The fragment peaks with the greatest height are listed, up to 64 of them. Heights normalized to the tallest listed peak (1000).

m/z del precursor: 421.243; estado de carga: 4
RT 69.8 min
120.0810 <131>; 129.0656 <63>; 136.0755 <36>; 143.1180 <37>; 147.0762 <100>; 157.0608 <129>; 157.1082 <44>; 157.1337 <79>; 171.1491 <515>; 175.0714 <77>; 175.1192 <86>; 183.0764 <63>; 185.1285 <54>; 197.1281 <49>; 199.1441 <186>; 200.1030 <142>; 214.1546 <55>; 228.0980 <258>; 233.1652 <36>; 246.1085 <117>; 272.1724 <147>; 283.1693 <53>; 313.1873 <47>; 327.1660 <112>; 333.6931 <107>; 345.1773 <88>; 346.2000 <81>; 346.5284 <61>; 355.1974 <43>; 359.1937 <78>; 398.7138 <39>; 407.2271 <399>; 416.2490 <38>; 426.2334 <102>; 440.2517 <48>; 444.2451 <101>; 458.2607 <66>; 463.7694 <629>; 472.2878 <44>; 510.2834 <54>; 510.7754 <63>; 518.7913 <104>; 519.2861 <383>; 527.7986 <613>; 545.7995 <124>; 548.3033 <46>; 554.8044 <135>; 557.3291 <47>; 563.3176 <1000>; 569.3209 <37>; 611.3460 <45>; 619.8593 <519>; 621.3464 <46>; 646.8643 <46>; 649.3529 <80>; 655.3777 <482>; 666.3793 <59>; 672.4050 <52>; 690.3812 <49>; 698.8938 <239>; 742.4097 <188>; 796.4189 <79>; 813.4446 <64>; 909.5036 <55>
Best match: VVSSALAQIFTHRPR
Conf.: near certain, 99%
Other possibilities: none found
Modified residues: none; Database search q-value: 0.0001; Neutral mass: 1680.943 Da; Order not fixed by the main ion series: H12-R13
Assignments: y9²⁺ (563.3176), y7²⁺ (463.7694), y8²⁺ (527.7986), y10²⁺ (619.8593), a2 (171.1491), y11²⁺ (655.3777), y6²⁺ (407.2271), y8-NH3²⁺ (519.2861), int(SSA-H2O) (228.0980), y12²⁺ (698.8938), y13²⁺ (742.4097), b2 (199.1441), y2 (272.1724), int(AQ) (200.1030), y9-NH3²⁺ (554.8044), imm. F (120.0810), int(SS-H2O) (157.0608), int(SSA) (246.1085), y5²⁺ (333.6931), y8-H2O²⁺ (518.7913), b5-H2O (426.2334), b5 (444.2451), int(SS-CO) (147.0762), int(VSSA) (345.1773), y1 (175.1192), y5-NH3 (649.3529), int(AL-CO) (157.1337), y6-NH3 (796.4189), int(SSAL) (359.1937), int(SS) (175.0714), y6 (813.4446), y5 (666.3793), y7-NH3 (909.5036), int(AL) (185.1285), y4²⁺ (283.1693), y12-NH3²⁺ (690.3812), b6 (557.3291), int(LAQ) (313.1873), y11-NH3²⁺ (646.8643), y4-NH3 (548.3033), y10-NH3²⁺ (611.3460), y1-H2O (157.1082), b4-H2O (355.1974), y6-NH3²⁺ (398.7138), a5 (416.2490)

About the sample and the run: Derived from Methylocystis hydrogenophila. The protein sample was treated with trypsin for digestion. Data acquired on Q Exactive.